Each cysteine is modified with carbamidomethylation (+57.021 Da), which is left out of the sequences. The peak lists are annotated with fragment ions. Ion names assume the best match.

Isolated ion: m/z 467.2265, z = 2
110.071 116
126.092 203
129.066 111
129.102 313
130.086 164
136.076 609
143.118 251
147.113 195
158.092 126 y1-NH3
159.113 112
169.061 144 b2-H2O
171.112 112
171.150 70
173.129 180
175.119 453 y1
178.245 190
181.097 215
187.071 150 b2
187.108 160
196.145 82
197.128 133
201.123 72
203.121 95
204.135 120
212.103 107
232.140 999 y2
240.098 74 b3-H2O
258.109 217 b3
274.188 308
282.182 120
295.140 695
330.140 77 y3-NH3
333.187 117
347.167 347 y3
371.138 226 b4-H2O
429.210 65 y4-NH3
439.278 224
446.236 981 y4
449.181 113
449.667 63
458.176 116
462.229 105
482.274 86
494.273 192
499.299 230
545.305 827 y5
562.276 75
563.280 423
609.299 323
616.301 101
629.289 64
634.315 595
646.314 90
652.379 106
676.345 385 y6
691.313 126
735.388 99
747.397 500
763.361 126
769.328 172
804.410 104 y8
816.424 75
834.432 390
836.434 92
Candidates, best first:
- EGAMVVN[+0.9840]GR: 0.99
Modifications: deamidation on N7 | Molecular formula: C37H64N12O14S | Error: -0.1 ppm | Cleavages seen: 8 of 8 | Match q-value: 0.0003 | Protein: Glyceraldehyde-3-phosphate dehydrogenase (Moth_0262, Q2RLU2) | Protein positions: 62-70 | Species: Moorella thermoacetica | Measured neutral mass: 932.438 Da

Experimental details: The sample was prepared from Moorella thermoacetica ATCC 39073. The sample: strain: ATCC 39073. Digestion of the proteins employed trypsin. Acquisition details: instrument Orbitrap Fusion Lumos, fragmentation HCD.